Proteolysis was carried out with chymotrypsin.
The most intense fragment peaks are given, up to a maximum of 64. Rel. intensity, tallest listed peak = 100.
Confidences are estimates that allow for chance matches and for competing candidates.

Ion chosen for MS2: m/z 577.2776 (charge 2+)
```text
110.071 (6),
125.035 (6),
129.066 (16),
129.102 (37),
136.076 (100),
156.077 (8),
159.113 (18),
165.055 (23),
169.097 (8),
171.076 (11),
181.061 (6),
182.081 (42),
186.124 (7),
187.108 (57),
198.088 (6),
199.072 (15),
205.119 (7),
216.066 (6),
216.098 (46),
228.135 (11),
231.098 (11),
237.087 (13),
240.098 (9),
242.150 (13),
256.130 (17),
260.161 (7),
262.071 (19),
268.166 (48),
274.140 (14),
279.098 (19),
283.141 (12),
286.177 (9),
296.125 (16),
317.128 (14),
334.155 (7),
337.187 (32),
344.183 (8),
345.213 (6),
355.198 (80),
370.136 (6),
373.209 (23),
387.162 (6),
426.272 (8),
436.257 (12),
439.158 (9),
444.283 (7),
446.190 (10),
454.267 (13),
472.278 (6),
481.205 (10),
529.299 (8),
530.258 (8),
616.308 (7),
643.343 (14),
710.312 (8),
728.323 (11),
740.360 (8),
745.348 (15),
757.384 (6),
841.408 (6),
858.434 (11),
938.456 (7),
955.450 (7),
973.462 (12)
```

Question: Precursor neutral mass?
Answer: 1152.541 Da, found by subtracting 1.00728 from the m/z and multiplying the difference by 2.

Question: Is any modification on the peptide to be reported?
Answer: Negative.

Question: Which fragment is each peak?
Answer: 182.081 [y1] | 296.125 [y2] | 938.456 [y8] | 216.098 [b2] | 387.162 [b4] | 616.308 [b6] | 745.348 [b7] | 858.434 [b8] | 279.098 [y2-NH3] | 198.088 [b2-H2O] | 199.072 [b2-NH3] | 370.136 [b4-NH3] | 728.323 [b7-NH3] | 841.408 [b8-NH3] | 955.450 [b9-NH3] | 344.183 [internal-TEL] | 472.278 [internal-KTEL] | 136.076 [imm(Y)]

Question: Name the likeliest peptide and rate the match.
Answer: TNNGKTELNY
Match confidence: near certain, 98%
Other contenders: n/a

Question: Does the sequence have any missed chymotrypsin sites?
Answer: Total missed: 1 (after L8).

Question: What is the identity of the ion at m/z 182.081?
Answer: The signal at m/z 182.081 is annotated y1: the last residue (Y), charge 1+.